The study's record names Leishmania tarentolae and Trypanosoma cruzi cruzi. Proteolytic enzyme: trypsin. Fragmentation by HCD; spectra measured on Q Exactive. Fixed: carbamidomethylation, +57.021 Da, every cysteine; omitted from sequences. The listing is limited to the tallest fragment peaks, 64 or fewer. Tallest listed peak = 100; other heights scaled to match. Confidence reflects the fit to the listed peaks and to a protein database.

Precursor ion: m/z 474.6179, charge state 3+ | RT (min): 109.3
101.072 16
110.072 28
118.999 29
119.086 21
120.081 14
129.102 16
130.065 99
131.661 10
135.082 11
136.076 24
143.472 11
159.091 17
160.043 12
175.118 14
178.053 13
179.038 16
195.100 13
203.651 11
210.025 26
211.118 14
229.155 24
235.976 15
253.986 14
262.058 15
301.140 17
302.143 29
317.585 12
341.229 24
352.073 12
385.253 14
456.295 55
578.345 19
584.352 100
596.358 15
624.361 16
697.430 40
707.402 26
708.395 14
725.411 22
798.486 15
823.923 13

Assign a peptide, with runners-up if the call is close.
1) ARLPWTLQARPL, probability 0.99

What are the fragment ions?
101.072 Imm-Q, 159.091 Imm-W, 211.118 b2-NH3, 229.155 y2, 341.229 b3, 385.253 y3, 456.295 y4, 584.352 y5, 624.361 b5, 697.430 y6, 707.402 b6-H2O, 708.395 b6-NH3, 725.411 b6, 798.486 y7